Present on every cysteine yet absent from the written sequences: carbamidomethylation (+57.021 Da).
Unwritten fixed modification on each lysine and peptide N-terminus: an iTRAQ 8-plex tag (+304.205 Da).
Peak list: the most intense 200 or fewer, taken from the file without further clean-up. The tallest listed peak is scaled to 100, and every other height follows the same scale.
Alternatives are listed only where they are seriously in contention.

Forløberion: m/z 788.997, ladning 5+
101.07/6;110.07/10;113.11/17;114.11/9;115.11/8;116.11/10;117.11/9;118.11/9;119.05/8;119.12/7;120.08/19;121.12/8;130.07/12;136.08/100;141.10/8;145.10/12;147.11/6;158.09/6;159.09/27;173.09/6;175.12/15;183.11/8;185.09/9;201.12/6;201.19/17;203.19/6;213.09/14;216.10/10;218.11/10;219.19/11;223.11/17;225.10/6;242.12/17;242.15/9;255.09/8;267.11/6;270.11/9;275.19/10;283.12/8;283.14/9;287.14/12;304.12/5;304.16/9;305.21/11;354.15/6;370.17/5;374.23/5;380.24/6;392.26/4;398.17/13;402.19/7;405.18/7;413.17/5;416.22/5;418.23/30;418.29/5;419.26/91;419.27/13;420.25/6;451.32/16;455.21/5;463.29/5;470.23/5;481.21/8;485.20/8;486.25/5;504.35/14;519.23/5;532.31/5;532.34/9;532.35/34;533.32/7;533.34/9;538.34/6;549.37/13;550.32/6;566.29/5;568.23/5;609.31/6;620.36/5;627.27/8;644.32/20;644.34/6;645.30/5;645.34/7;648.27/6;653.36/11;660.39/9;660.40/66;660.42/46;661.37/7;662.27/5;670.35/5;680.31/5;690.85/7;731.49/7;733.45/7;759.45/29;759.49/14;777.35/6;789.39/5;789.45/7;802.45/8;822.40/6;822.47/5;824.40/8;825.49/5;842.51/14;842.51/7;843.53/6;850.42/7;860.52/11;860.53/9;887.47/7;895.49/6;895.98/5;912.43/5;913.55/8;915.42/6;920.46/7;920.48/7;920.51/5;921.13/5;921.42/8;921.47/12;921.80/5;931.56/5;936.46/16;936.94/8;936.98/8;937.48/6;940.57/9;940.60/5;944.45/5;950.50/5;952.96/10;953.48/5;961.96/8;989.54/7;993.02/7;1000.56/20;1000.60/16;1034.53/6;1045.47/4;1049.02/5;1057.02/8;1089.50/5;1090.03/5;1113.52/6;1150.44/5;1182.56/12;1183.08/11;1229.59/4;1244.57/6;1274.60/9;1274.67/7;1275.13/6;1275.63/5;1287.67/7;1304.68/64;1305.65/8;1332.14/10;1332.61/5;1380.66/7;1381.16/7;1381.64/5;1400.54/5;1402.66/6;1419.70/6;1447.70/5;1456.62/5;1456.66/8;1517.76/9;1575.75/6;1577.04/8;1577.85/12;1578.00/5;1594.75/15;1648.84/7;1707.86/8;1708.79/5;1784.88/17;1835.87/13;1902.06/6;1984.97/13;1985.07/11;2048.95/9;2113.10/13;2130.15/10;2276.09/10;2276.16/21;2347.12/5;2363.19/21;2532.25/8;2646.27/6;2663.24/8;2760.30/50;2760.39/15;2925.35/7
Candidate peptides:
1) NLQVTASYPDGQSYQLSHEVDLRDYLPEWGR - high, 99%
Intensity explained: 46%
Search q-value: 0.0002
Source protein: Mannose glucose binding lectin (Q5UIQ0)
Position in protein: 98-128
Observed mass: 3939.949 Da
Residues the ladder does not order: S7-Y8, G11-Q12, E19-V20, L22-D24, Y25-L26, P27-E28, W29-G30
Fragment annotation: immonium Y = 136.08 | b1 = 419.26 | b3 = 660.40 | y10 = 1304.68 | y23 = 2760.30 | y3 = 418.23 | b4 = 759.45 | immonium W = 159.09 | y19 = 2363.19 | b18-H2O = 2276.16 | y5 = 644.32 | b7-H2O = 1000.56 | y14 = 1784.88 | reporter ion = 113.11 | y15²⁺ = 936.46 | y1 = 175.12 | b5-H2O = 842.51 | a2 = 504.35 | PD internal = 213.09 | y16 = 1984.97 | PDGQ internal = 398.17 | b5 = 860.52 | immonium H = 110.07 | QS internal = 216.10 | y22²⁺ = 1332.14 | reporter ion = 116.11 | y18 = 2276.09 | reporter ion = 114.11 | LQ internal = 242.15 | b2 = 532.34 | reporter ion = 118.11 | y21²⁺ = 1274.60 | reporter ion = 117.11 | PDG internal = 270.11 | PD-CO internal = 185.09 | y22 = 2663.24 | b6-H2O = 913.55 | reporter ion = 115.11 | y13²⁺ = 824.40 | VT-H2O internal = 183.11 | y17²⁺ = 1057.02 | PDGQS internal = 485.20 | y16²⁺ = 993.02 | reporter ion = 119.12 | y7 = 920.46 | y23²⁺ = 1380.66 | y23²⁺+i = 1381.16 | b13-NH3 = 1648.84 | y10-NH3 = 1287.67 | VT internal = 201.12 | y11 = 1419.70 | y22-NH3 = 2646.27 | HE internal = 267.11 | y11-NH3 = 1402.66 | y1-NH3 = 158.09 | immonium Q = 101.07 | TA internal = 173.09 | PDGQSY internal = 648.27 | b6 = 931.56

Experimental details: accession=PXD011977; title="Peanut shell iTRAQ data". The material is from Arachis hypogaea. Recorded for this sample: run type: fraction series; material: shell; extract: high-pH reversed-phase peptide fraction; itraq channels: mixed treatment conditions. Digestion protease: trypsin. Data acquired on TripleTOF 5600.